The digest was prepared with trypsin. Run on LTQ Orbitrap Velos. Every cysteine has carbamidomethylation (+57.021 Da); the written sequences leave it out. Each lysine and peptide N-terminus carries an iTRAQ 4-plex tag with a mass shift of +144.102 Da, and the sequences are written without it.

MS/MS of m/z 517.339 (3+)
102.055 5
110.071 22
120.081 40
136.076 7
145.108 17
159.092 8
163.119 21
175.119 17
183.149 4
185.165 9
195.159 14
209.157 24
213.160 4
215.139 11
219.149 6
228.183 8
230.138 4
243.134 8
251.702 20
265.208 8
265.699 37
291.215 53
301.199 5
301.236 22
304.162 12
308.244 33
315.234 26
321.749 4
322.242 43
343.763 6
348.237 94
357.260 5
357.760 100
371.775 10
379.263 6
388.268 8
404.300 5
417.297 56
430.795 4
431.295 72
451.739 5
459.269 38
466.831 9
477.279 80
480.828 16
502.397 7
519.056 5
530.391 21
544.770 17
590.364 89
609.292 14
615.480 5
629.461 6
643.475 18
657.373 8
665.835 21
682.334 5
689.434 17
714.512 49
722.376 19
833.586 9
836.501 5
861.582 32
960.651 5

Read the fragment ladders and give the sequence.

The precursor ion at m/z 517.339 carries charge 3+, so its neutral mass is 1548.995 Da.

Reading from the C-terminal end, the y series starts at water plus a proton (19.018):
y1 291.215: +272.197 = K(+144.10)
y2 348.237: +57.022 = G
y3 477.279: +129.042 = E
y4 590.364: +113.085 = L/I
y5 689.434: +99.070 = V
y6 836.501: +147.067 = F
From the last y ion to the whole peptide (MH+): 713.50 = a stretch that the mass alone does not identify

b series | from N-terminus | start H+ (1.007):
b2 530.391: +529.384 = a gap (could be K(+144.10) + L/I, after taking off the terminal +144.10, in either order)
b3 643.475: +113.084 = L/I
b4 714.512: +71.037 = A
b5 861.582: +147.070 = F
b6 960.651: +99.069 = V

These steps get as far as (529.384 Da)LAFVLEGK, leaving the gaps open. L = Leu or Ile.

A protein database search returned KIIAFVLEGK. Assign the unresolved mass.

529.384 Da is [+144.1021]-K[+144.1021]I, whose residues add up to 529.383.
Its calculated mass is 1548.997 Da, and the precursor gives 1548.995.

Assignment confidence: 99%
Peaks accounted for:
y1 +K 291.215
y2 +G 348.237
y3 +E 477.279
y4 +L 590.364
y5 +V 689.434
y6 +F 836.501
b1^2 +K 209.157
b2 +I 530.391
b2^2 265.699
b3 +I 643.475
b3^2 322.242
b4 +A 714.512
b4^2 357.760
b5 +F 861.582
b5^2 431.295
b6 +V 960.651
b6^2 480.828
y3-H2O 459.269
y3-H2O^2 230.138
a2 502.397
a3 615.480
a5 833.586
internal VL-CO 185.165
internal VL 213.160
internal LE-CO 215.139
internal LE 243.134
imm(E) 102.055
imm(F) 120.081
intact tag 145.108